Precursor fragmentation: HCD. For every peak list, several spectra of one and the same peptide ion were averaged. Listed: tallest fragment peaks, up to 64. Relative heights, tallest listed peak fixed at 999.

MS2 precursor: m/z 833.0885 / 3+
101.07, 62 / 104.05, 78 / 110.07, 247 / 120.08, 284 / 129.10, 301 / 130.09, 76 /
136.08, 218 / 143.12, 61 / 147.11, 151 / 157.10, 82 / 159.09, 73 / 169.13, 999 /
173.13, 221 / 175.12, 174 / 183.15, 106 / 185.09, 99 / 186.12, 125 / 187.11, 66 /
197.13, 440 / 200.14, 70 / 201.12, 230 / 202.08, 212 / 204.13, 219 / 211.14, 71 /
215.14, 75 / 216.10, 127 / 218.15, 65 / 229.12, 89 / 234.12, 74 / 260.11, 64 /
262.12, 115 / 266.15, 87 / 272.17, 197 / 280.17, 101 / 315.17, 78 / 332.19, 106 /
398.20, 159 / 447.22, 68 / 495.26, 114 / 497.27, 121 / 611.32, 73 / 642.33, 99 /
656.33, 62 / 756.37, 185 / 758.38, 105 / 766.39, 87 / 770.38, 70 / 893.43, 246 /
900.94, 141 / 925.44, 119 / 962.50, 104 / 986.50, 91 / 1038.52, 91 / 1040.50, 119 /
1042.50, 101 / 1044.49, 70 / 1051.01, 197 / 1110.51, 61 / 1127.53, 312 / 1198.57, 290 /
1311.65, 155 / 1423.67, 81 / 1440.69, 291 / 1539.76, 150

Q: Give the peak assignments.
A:
- y1+ +K, 147.11
- y2+ +G, 204.13
- y3+ +Q, 332.19
- y4+ +Y, 495.26
- y5+ +F, 642.33
- y6+ +N, 756.37
- y7+ +H, 893.43
- y7++, 447.22
- y8+ +F, 1040.50
- y9+ +S, 1127.53
- y10+ +A, 1198.57
- y11+ +L, 1311.65
- y11++, 656.33
- y12+ +E, 1440.69
- y13+ +V, 1539.76
- y13++, 770.38
- y15++ +NF, 900.94
- y18++ +SNV, 1051.01
- y20+++ +PV, 766.39
- b2+ +LS, 201.12
- y1-H2O+, 129.10
- y1-NH3+, 130.09
- y2-H2O+, 186.12
- y2-NH3+, 187.11
- y3-NH3+, 315.17
- y9-NH3+, 1110.51
- y12-NH3+, 1423.67
- y18-NH3++, 1042.50
- b3-H2O+, 280.17
- a2+, 173.13
- internal SP-CO, 157.10
- internal PV-CO, 169.13
- internal SP, 185.09
- internal PV, 197.13
- internal SN, 202.08
- internal VE, 229.12
- internal NF-CO, 234.12
- internal NF, 262.12
- internal PVSN, 398.20
- internal PVSNV, 497.27
- internal PVSNVN, 611.32
- immonium Q, 101.07
- immonium H, 110.07
- immonium F, 120.08
- immonium Y, 136.08

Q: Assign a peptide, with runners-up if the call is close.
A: LSPVSNVNFVELASFHNFYQGK 0.99